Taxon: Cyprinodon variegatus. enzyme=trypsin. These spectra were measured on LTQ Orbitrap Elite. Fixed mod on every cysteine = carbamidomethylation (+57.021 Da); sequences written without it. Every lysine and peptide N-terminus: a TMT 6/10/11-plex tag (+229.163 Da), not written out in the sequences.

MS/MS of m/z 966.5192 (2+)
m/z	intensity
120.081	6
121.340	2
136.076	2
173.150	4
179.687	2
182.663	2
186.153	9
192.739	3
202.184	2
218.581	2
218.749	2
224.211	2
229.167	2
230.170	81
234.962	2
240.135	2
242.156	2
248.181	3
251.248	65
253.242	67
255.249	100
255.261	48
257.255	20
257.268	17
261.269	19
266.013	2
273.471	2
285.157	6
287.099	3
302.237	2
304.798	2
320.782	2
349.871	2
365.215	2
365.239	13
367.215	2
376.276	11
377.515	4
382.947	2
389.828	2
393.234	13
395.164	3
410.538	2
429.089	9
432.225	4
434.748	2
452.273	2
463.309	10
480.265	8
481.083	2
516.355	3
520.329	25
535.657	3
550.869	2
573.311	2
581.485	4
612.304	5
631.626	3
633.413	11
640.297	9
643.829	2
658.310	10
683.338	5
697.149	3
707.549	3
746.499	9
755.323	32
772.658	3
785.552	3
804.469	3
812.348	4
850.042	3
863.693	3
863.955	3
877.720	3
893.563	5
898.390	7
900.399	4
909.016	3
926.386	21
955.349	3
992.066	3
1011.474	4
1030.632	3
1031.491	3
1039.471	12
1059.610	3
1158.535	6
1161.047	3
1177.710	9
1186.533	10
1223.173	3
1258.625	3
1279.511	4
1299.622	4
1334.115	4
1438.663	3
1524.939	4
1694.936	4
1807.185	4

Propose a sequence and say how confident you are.
1) YSCN[Deamidated]GNLFLIGSK (confidence 99%)

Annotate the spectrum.
* 230.170 = whole tag
* 755.323 = b4
* 520.329 = y3
* 926.386 = b6
* 365.239 = a1
* 393.234 = b1
* 1039.471 = b7
* 376.276 = y1
* 633.413 = y4
* 1186.533 = b8
* 463.309 = y2
* 640.297 = b3
* 1177.710 = y9
* 746.499 = y5
* 480.265 = b2
* 898.390 = a6
* 285.157 = int. GNL
* 120.081 = F immonium
* 893.563 = y6
* 612.304 = a3
* 812.348 = b5
* 1299.622 = b9
* 432.225 = int. GNLF
* 1011.474 = a7
* 287.099 = int. N[Deamidated]GN
* 452.273 = a2
* 136.076 = Y immonium

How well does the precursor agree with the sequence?
The error is +0.5 ppm relative to the theoretical m/z of 966.5187.

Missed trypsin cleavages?
It has none.

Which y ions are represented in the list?
y1, y2, y3, y4, y5, y6 and y9.

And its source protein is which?
C3/C5 convertase (A0A3Q2CA44), residues 179 to 191; the same sequence is also encoded elsewhere (other genes: 1).